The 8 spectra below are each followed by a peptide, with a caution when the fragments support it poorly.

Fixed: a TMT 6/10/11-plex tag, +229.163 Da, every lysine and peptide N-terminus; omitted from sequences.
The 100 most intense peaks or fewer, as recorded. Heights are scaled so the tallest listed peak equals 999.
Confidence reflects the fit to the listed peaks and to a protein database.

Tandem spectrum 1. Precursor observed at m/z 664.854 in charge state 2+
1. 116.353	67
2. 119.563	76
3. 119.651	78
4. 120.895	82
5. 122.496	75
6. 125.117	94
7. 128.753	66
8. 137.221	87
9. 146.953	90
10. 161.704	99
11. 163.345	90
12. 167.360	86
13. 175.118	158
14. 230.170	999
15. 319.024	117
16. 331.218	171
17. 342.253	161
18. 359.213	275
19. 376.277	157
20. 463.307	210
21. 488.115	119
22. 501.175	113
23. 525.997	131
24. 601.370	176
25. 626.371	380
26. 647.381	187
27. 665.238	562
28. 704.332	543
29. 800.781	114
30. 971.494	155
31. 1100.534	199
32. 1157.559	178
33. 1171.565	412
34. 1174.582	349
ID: unassigned

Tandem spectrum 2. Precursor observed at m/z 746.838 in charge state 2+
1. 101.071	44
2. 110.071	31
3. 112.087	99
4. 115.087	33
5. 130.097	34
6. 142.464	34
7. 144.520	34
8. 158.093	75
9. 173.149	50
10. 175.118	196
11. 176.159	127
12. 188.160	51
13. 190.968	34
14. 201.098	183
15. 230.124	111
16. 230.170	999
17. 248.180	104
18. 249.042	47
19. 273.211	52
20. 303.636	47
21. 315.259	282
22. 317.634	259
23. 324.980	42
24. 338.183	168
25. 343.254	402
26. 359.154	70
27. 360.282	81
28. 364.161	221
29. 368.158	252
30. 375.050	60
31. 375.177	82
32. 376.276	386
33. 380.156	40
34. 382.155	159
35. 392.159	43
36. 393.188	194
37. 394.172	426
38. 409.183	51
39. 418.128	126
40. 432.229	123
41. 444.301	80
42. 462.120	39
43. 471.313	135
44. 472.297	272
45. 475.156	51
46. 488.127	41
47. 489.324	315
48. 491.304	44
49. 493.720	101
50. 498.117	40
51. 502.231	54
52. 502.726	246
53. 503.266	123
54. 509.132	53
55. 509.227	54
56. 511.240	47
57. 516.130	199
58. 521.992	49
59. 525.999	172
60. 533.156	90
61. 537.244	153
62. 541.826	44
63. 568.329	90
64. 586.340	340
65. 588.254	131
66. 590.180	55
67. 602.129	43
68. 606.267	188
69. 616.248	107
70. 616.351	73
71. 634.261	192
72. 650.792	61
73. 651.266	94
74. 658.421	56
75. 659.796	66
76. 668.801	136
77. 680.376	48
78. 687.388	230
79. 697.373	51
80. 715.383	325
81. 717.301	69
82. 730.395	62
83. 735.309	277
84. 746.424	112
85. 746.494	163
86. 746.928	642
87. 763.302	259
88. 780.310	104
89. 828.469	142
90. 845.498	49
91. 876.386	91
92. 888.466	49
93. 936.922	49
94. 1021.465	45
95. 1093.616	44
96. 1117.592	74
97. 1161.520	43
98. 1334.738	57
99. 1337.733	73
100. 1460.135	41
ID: no reliable match

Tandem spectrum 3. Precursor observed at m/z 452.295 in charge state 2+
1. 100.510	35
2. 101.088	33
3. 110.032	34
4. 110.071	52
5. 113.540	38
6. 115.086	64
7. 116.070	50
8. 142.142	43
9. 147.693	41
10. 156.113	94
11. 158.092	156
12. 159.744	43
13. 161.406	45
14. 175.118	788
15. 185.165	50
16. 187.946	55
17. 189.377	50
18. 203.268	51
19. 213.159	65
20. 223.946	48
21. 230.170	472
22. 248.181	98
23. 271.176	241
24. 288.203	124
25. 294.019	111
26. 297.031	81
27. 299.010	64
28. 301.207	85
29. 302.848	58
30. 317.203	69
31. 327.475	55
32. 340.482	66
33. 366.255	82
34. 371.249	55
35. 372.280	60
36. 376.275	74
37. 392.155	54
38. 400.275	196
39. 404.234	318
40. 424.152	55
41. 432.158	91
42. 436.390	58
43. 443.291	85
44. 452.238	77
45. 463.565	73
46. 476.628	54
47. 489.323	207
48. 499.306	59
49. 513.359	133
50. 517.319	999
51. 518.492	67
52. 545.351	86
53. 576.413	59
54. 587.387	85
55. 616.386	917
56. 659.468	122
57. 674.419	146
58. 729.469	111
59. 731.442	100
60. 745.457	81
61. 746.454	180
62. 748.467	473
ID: not identified

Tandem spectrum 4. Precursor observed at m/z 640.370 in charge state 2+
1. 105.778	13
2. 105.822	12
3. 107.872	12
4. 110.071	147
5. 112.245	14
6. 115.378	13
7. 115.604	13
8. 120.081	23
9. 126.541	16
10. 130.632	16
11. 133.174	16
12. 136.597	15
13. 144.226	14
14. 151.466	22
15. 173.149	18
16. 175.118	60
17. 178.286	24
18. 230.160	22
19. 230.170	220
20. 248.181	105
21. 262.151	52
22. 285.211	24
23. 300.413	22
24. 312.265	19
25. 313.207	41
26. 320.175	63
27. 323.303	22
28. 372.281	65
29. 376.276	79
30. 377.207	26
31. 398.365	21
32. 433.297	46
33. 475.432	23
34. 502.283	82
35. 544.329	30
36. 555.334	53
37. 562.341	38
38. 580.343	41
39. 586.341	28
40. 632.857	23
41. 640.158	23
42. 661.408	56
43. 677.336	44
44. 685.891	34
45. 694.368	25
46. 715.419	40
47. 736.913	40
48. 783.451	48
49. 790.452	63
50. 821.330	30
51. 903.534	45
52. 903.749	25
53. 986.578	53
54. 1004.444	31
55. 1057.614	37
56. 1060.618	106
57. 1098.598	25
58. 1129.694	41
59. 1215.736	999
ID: M[Oxidation]IEVEGK
Probability correct: 90%
Competing matches: n/a
Peak annotations: 376.276 y1, 433.297 y2, 562.341 y3, 661.408 y4, 790.452 y5, 903.534 y6, 377.207 b1, 544.329 y3-H2O, 555.334 b3-CH4SO, 783.451 b5-CH4SO, 230.170 whole tag

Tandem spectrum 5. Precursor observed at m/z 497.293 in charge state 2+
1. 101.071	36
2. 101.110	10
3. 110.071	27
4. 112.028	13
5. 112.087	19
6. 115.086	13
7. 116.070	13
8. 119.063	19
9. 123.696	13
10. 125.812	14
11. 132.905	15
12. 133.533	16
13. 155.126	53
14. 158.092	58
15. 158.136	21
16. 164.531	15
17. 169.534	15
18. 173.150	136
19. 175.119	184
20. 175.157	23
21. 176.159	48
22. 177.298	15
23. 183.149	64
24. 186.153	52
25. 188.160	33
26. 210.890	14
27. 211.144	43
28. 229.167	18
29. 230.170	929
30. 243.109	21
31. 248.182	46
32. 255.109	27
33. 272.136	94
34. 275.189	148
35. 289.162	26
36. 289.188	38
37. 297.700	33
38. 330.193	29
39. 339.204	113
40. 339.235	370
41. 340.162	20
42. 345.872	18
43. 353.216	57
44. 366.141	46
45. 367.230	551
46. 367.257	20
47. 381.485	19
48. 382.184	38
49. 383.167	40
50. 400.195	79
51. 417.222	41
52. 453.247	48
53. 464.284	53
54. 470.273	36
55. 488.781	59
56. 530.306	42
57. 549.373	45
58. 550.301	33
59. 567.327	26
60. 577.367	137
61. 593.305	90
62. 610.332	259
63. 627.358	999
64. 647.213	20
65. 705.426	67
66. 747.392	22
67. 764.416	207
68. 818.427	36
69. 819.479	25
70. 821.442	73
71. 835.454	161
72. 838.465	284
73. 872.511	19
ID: no peptide assigned

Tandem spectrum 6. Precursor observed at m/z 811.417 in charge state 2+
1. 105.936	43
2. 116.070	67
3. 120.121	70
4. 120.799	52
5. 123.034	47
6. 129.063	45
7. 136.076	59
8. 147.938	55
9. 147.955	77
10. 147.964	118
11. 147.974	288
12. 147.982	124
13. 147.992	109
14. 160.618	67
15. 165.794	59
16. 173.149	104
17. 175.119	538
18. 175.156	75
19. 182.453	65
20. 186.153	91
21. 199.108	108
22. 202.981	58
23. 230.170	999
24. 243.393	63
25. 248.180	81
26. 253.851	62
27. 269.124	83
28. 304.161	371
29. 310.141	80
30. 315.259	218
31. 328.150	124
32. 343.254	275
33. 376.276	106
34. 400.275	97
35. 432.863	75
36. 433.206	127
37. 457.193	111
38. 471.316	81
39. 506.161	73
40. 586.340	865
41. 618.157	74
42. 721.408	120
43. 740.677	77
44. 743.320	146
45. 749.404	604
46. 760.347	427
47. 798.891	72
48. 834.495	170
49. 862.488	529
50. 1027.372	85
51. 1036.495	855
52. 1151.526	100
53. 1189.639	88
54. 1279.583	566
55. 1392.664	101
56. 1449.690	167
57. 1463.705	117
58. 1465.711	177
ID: unassigned

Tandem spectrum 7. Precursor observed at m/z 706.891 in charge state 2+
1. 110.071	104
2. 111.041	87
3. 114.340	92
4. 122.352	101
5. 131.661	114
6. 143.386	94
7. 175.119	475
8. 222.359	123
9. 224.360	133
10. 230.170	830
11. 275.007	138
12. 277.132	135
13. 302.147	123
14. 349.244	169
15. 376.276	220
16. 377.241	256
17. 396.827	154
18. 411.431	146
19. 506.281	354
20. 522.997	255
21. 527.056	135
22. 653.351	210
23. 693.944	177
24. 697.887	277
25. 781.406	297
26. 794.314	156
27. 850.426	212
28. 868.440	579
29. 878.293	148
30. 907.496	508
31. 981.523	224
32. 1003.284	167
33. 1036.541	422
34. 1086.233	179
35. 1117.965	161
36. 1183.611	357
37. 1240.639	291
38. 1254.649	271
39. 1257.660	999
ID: FEFQSLLGSR
Probability correct: 98%
Competing matches: n/a
Peak annotations: 175.119 y1, 907.496 y8, 1036.541 y9, 377.241 b1, 506.281 b2, 653.351 b3, 781.406 b4, 868.440 b5, 981.523 b6, 302.147 y3-NH3, 850.426 b5-H2O, 349.244 a1, 697.887 p-H2O++, 230.170 whole tag

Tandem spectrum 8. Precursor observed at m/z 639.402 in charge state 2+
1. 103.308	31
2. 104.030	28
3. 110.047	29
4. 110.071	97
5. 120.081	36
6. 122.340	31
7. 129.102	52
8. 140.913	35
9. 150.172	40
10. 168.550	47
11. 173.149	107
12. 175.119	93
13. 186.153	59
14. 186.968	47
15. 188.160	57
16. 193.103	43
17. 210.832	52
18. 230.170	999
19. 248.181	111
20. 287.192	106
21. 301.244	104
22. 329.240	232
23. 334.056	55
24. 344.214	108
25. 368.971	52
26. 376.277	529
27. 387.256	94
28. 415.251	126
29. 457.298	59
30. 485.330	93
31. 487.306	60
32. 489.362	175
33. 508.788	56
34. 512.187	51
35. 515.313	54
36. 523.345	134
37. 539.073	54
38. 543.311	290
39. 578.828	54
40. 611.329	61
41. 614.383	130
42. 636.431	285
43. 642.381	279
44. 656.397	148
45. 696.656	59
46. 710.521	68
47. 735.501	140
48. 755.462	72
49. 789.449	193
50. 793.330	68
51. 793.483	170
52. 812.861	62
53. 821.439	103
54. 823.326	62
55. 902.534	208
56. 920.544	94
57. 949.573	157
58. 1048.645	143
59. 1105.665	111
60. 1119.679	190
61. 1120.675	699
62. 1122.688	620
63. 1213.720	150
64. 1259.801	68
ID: GQQVFLK
Probability correct: 85%
Competing matches: n/a
Peak annotations: 376.277 y1, 489.362 y2, 636.431 y3, 735.501 y4, 287.192 b1, 415.251 b2, 543.311 b3, 642.381 b4, 789.449 b5, 902.534 b6, 387.256 a2, 515.313 a3, 614.383 a4, 120.081 Imm-F, 230.170 whole tag

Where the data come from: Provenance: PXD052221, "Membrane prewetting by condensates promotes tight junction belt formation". This sample is of Canis lupus familiaris origin. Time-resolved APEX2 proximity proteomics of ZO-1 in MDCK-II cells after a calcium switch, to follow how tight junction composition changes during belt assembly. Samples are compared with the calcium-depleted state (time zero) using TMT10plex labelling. Peptides were generated by digestion with trypsin. The spectra were recorded on Orbitrap Fusion Lumos.